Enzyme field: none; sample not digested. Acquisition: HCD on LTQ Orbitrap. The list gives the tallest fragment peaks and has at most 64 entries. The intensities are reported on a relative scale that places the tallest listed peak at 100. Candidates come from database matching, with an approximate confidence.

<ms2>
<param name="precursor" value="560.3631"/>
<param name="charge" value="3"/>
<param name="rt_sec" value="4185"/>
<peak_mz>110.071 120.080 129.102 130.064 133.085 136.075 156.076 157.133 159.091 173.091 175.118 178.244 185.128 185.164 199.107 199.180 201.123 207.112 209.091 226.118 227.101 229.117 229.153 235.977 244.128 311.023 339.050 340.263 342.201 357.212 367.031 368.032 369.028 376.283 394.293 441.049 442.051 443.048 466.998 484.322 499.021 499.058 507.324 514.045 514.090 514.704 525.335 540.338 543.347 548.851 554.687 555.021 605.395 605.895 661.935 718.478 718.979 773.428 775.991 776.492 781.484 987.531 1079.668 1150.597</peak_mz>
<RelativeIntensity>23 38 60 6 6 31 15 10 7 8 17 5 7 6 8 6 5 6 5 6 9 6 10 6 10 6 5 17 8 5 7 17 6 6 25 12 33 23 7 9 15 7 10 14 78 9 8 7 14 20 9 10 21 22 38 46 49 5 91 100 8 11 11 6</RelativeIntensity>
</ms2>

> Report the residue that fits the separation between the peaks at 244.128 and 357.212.
A gap of 113.084 fits leucine or isoleucine (L/I), residue mass 113.084.

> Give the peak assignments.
[(175.118, "y1 +R"), (484.322, "y4 +PLV"), (548.851, "y9²⁺"), (605.395, "y10²⁺ +L"), (661.935, "y11²⁺ +I"), (718.478, "y12²⁺ +I"), (775.991, "y13²⁺ +D"), (244.128, "b2 +KD"), (357.212, "b3 +I"), (1079.668, "y9-NH3"), (540.338, "y9-NH3²⁺"), (226.118, "b2-H2O"), (227.101, "b2-NH3"), (554.687, "precursor-NH3³⁺"), (342.201, "DII internal"), (120.080, "immonium F"), (555.021, "precursor-NH3³⁺ M+1"), (605.895, "y10²⁺ M+1"), (718.979, "y12²⁺ M+1"), (776.492, "y13²⁺ M+1")]

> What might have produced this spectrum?
1) KDIILPFRVIPLVR: almost certain

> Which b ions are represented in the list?
b2 and b3.

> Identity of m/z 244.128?
At m/z 244.128: b2, corresponding to the first 2 residues (KD), charge 1+.

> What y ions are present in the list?
y1, y4, y9, y10, y11, y12 and y13.

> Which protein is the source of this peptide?
AP-2 complex subunit mu (AP2M1, Q96CW1), residues 281 to 294.